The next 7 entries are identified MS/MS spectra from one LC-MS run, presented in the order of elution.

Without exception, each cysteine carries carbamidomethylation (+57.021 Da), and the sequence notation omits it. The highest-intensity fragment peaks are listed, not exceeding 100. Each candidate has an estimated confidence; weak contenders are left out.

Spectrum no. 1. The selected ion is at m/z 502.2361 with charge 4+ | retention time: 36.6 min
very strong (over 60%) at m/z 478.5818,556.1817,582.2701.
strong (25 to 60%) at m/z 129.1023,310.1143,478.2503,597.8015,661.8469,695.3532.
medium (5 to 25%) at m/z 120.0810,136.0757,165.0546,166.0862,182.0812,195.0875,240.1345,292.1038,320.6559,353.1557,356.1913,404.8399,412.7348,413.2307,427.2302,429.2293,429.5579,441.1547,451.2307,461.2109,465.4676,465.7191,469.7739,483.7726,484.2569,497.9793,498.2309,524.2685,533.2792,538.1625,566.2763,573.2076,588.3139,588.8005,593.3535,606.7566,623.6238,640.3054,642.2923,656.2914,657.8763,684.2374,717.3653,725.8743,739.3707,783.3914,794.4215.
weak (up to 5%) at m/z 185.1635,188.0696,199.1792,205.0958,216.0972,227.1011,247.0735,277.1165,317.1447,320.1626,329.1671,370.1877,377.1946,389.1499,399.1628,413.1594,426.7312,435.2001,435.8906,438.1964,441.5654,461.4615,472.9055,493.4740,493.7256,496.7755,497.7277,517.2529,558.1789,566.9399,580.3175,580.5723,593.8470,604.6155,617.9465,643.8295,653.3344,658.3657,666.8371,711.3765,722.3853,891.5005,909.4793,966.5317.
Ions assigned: [(166.0862, "y1+ +F"), (451.2307, "y3+ +RE"), (582.2701, "y4+ +M"), (695.3532, "y5+ +I"), (794.4215, "y6+ +V"), (533.2792, "y8++ +RD"), (597.8015, "y9++ +E"), (661.8469, "y10++ +K"), (441.5654, "y10+++"), (725.8743, "y11++ +Q"), (484.2569, "y11+++"), (783.3914, "y12++ +D"), (566.2763, "y13+++ +M"), (604.6155, "y14+++ +D"), (623.6238, "y15+++ +G"), (195.0875, "b2+ +HG"), (310.1143, "b3+ +D"), (441.1547, "b4+ +M"), (556.1817, "b5+ +D"), (684.2374, "b6+ +Q"), (606.7566, "b10++"), (404.8399, "b10+++"), (656.2914, "b11++ +V"), (277.1165, "y2-H2O+"), (524.2685, "y8-H2O++"), (588.8005, "y9-H2O++"), (653.3344, "y10-NH3++"), (717.3653, "y11-NH3++"), (292.1038, "b3-H2O+"), (413.1594, "a4+"), (497.7277, "precursor-H2O++++"), (497.9793, "precursor-NH3++++"), (247.0735, "internal-DM"), (120.0810, "F immonium"), (498.2309, "precursor-NH3++++ isotope")]
Top hit: HGDMDQKERDVIMREF
Match confidence: 99%

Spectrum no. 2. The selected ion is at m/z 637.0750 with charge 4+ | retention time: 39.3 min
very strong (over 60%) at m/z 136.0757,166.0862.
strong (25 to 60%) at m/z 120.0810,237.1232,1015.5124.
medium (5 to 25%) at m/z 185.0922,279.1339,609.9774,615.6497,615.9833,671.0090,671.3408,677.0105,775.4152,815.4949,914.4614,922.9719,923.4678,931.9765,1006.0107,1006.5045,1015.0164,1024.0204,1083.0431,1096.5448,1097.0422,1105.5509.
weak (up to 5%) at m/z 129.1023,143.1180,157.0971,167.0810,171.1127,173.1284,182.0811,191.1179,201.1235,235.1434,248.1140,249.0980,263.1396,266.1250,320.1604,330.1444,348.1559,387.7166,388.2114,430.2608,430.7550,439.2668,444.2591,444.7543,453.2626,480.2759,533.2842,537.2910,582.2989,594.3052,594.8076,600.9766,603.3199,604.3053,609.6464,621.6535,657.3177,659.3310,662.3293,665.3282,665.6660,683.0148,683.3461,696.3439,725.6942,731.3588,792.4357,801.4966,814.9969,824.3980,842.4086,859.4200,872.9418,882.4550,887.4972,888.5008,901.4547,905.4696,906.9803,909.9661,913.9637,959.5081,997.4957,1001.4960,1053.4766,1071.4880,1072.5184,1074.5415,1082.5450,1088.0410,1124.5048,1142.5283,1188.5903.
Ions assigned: [(166.0862, "y1+ +F"), (237.1232, "y2+ +A"), (683.3461, "y6+"), (266.1250, "b2+ +QH"), (792.4357, "b7+"), (453.2626, "b8++ +I"), (603.3199, "b11++ +AND"), (931.9765, "b17++"), (621.6535, "b17+++"), (1024.0204, "b19++ +PS"), (683.0148, "b19+++"), (1105.5509, "b20++ +Y"), (665.3282, "y6-H2O+"), (248.1140, "b2-H2O+"), (249.0980, "b2-NH3+"), (533.2842, "b5-NH3+"), (662.3293, "b6-NH3+"), (775.4152, "b7-NH3+"), (387.7166, "b7-H2O++"), (388.2114, "b7-NH3++"), (888.5008, "b8-NH3+"), (444.2591, "b8-H2O++"), (444.7543, "b8-NH3++"), (537.2910, "b10-NH3++"), (1188.5903, "b11-NH3+"), (594.8076, "b11-NH3++"), (872.9418, "b16-NH3++"), (922.9719, "b17-H2O++"), (923.4678, "b17-NH3++"), (1015.0164, "b19-H2O++"), (1015.5124, "b19-NH3++"), (1096.5448, "b20-H2O++"), (1097.0422, "b20-NH3++"), (143.1180, "internal-VA-CO"), (157.0971, "internal-PS-CO"), (167.0810, "internal-PS-H2O"), (171.1127, "internal-VA"), (185.0922, "internal-PS"), (235.1434, "internal-YV-CO"), (263.1396, "internal-YV"), (330.1444, "internal-PSY-H2O"), (348.1559, "internal-PSY"), (120.0810, "F immonium"), (136.0757, "Y immonium")]
Top hit: QHGKVEIIANDQGNRTTPSYVAF
Match confidence: 90%

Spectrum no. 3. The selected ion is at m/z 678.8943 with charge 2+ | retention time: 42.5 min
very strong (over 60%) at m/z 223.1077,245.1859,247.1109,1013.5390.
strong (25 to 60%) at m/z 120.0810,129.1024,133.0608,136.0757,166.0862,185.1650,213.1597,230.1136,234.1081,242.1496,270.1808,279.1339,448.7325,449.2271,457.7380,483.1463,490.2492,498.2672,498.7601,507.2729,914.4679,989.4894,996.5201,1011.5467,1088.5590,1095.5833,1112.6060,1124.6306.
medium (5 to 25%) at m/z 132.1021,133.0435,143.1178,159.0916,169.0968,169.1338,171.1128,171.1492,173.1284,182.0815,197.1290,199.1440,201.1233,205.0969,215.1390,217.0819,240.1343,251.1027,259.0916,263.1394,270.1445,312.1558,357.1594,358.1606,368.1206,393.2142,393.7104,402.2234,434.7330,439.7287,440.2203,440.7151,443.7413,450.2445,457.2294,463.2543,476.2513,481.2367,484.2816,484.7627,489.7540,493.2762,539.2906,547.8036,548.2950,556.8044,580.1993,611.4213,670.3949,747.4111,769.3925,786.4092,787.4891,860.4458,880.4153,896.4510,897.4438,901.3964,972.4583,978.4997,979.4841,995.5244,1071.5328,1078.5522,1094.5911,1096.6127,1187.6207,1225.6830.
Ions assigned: [(132.1021, "y1+ +L"), (245.1859, "y2+ +L"), (484.2816, "b4+"), (786.4092, "b7+ +SNT"), (393.7104, "b7++"), (914.4679, "b8+ +Q"), (457.7380, "b8++"), (1013.5390, "b9+ +V"), (507.2729, "b9++"), (1112.6060, "b10+ +V"), (556.8044, "b10++"), (1225.6830, "b11+ +L"), (240.1343, "b2-NH3+"), (896.4510, "b8-H2O+"), (897.4438, "b8-NH3+"), (448.7325, "b8-H2O++"), (449.2271, "b8-NH3++"), (995.5244, "b9-H2O+"), (996.5201, "b9-NH3+"), (498.2672, "b9-H2O++"), (498.7601, "b9-NH3++"), (1094.5911, "b10-H2O+"), (1095.5833, "b10-NH3+"), (547.8036, "b10-H2O++"), (548.2950, "b10-NH3++")]
Top hit: QKLNSNTQVVLL
Match confidence: 99%

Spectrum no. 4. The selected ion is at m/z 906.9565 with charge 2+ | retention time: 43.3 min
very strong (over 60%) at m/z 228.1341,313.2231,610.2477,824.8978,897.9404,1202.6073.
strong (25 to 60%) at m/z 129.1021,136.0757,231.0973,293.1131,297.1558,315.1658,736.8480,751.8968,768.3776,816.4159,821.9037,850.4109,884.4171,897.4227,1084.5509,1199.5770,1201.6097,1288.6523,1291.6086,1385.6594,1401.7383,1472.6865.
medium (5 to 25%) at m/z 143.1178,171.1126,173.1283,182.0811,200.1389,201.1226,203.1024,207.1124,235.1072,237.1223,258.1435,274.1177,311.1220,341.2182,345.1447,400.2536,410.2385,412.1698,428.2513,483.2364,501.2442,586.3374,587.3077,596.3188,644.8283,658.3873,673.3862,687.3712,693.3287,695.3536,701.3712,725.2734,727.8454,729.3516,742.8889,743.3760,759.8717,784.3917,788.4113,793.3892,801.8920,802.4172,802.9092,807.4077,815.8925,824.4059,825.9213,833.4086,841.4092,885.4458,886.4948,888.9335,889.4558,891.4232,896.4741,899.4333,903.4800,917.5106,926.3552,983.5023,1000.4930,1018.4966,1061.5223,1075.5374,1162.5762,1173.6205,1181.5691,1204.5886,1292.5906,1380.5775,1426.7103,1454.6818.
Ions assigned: [(182.0811, "y1+ +Y"), (311.1220, "y2+ +E"), (412.1698, "y3+ +T"), (768.3776, "y6+ +KDL"), (896.4741, "y7+ +K"), (983.5023, "y8+ +S"), (1084.5509, "y9+ +T"), (1199.5770, "y10+ +D"), (1385.6594, "y11+ +W"), (693.3287, "y11++"), (1472.6865, "y12+ +S"), (736.8480, "y12++"), (793.3892, "y13++ +L"), (821.9037, "y14++ +G"), (850.4109, "y15++ +G"), (171.1126, "b2+ +IG"), (228.1341, "b3+ +G"), (341.2182, "b4+ +L"), (428.2513, "b5+ +S"), (729.3516, "b7+ +WD"), (1173.6205, "b11+"), (1288.6523, "b12+ +D"), (644.8283, "b12++"), (1401.7383, "b13+ +L"), (701.3712, "b13++"), (751.8968, "b14++ +T"), (816.4159, "b15++ +E"), (293.1131, "y2-H2O+"), (1181.5691, "y10-H2O+"), (1454.6818, "y12-H2O+"), (727.8454, "y12-H2O++"), (784.3917, "y13-H2O++"), (841.4092, "y15-H2O++"), (410.2385, "b5-H2O+"), (596.3188, "b6-H2O+"), (899.4333, "b9-H2O+"), (742.8889, "b14-H2O++"), (743.3760, "b14-NH3++"), (807.4077, "b15-H2O++"), (143.1178, "a2+"), (200.1389, "a3+"), (313.2231, "a4+"), (400.2536, "a5+"), (897.9404, "precursor-H2O++"), (173.1283, "internal-LS-CO"), (201.1226, "internal-LS"), (203.1024, "internal-TE-CO"), (231.0973, "internal-TE"), (258.1435, "internal-GLS"), (274.1177, "internal-SW"), (315.1658, "internal-GGLS"), (136.0757, "Y immonium")]
Top hit: IGGLSWDTSKKDLTEY
Match confidence: 99%

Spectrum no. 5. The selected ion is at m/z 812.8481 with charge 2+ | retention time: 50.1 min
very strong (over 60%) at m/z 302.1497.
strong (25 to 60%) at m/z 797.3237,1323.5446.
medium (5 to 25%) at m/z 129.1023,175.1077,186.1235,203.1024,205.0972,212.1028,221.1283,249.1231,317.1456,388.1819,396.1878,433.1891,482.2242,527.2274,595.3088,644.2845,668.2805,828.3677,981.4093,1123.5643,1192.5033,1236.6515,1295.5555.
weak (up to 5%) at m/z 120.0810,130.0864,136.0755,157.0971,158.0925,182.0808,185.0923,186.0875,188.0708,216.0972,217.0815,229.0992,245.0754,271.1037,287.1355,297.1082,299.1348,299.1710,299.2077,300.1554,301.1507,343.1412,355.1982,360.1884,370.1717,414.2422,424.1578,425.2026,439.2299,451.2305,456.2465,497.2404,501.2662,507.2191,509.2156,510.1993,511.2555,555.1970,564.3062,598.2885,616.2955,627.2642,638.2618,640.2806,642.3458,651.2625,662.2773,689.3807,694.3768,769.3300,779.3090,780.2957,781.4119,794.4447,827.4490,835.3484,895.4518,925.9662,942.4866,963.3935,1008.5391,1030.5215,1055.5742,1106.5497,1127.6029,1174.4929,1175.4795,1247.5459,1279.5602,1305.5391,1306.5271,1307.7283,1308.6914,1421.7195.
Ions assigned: [(205.0972, "y1+ +W"), (302.1497, "y2+ +P"), (433.1891, "y3+ +M"), (644.2845, "y5+ +PN"), (828.3677, "y7+ +PS"), (424.1578, "b4+"), (555.1970, "b5+ +M"), (668.2805, "b6+ +L"), (797.3237, "b7+ +E"), (981.4093, "b9+ +PS"), (1192.5033, "b11+ +PN"), (1323.5446, "b12+ +M"), (662.2773, "b12++"), (627.2642, "y5-NH3+"), (779.3090, "b7-H2O+"), (780.2957, "b7-NH3+"), (963.3935, "b9-H2O+"), (1174.4929, "b11-H2O+"), (1175.4795, "b11-NH3+"), (1305.5391, "b12-H2O+"), (1306.5271, "b12-NH3+"), (769.3300, "a7+"), (1295.5555, "a12+"), (157.0971, "internal-PS-CO"), (185.0923, "internal-PS"), (212.1028, "internal-PN"), (229.0992, "internal-MP"), (299.1348, "internal-SPN"), (343.1412, "internal-PNM"), (396.1878, "internal-PSPN"), (527.2274, "internal-PSPNM")]
Top hit: HGDNMLEPSPNMPW
Match confidence: 99%
Probably co-isolated: TTNALDLNSVLGKDY (2+), giving y1+ 182.0808, b2+ 203.1024, y2+ 297.1082, b3+ 317.1456, b4+ 388.1819, y3+ 425.2026, y4+ 482.2242, b5+ 501.2662, y5+ 595.3088, b6+ 616.2955, y6+ 694.3768, y7+ 781.4119, y8+ 895.4518, y9+ 1008.5391, y10+ 1123.5643, y11+ 1236.6515, y13+ 1421.7195

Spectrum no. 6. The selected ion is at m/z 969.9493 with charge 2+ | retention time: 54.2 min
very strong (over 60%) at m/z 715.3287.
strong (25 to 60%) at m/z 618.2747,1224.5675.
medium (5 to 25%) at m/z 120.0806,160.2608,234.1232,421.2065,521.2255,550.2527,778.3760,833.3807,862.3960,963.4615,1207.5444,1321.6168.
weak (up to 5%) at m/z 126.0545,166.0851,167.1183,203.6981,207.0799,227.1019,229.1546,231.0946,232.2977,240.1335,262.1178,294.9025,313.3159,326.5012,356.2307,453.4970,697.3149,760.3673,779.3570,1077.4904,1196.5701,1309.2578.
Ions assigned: [(166.0851, "y1+ +F"), (521.2255, "y4+ +PEE"), (618.2747, "y5+ +P"), (715.3287, "y6+ +P"), (862.3960, "y7+ +F"), (262.1178, "b2+ +NF"), (833.3807, "b7+"), (1077.4904, "b9+ +PF"), (1224.5675, "b10+ +F"), (1321.6168, "b11+ +P"), (697.3149, "y6-H2O+"), (1207.5444, "b10-NH3+"), (234.1232, "a2+"), (1196.5701, "a10+"), (227.1019, "internal-EP"), (421.2065, "internal-PPPE"), (550.2527, "internal-PPPEE"), (120.0806, "F immonium")]
Top hit: NFGQKEEPFFPPPEEF
Match confidence: 90%

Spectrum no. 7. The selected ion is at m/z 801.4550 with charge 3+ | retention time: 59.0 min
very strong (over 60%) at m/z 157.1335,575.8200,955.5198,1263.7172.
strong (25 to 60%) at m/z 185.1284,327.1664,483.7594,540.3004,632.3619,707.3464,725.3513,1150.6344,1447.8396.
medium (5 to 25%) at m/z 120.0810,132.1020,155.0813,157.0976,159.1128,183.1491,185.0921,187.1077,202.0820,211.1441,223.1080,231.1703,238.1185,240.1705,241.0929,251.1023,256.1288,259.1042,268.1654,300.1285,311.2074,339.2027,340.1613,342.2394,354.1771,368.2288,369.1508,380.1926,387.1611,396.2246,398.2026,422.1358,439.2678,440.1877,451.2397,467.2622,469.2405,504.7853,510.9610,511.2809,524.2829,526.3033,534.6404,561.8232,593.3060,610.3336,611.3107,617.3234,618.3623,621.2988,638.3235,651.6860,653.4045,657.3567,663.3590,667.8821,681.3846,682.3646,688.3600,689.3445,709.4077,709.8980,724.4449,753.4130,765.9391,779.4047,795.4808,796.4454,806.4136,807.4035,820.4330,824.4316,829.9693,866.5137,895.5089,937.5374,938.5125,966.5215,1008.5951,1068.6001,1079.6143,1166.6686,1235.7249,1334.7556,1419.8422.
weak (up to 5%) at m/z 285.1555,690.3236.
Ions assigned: [(132.1020, "y1+ +L"), (231.1703, "y2+ +V"), (617.3234, "y7+"), (688.3600, "y8+ +A"), (955.5198, "y11+ +PGL"), (1068.6001, "y12+ +I"), (185.1284, "b2+ +AI"), (1150.6344, "b14+"), (575.8200, "b14++"), (1263.7172, "b15+ +I"), (632.3619, "b15++"), (1334.7556, "b16+ +A"), (667.8821, "b16++"), (1447.8396, "b17+ +I"), (937.5374, "y22-H2O++"), (157.1335, "a2+"), (1235.7249, "a15+"), (1419.8422, "a17+"), (238.1185, "internal-PSA-H2O"), (241.0929, "internal-GNS-H2O"), (256.1288, "internal-PSA"), (259.1042, "internal-GNS"), (268.1654, "internal-IPG"), (285.1555, "internal-AAAA"), (300.1285, "internal-GAGN"), (327.1664, "internal-PSAA"), (339.2027, "internal-AIPG"), (396.2246, "internal-PGLAG"), (398.2026, "internal-PSAAA"), (467.2622, "internal-PGLAGA"), (469.2405, "internal-PSAAAA")]
Top hit: AIPSAAAAAAAAGRIAIPGLAGAGNSVL
Match confidence: 90%

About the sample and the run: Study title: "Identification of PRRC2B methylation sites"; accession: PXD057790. In terms of species, the sample is from Homo sapiens. Cleavage enzyme: chymotrypsin. Instrument used: Q Exactive. Fragmentation used: HCD.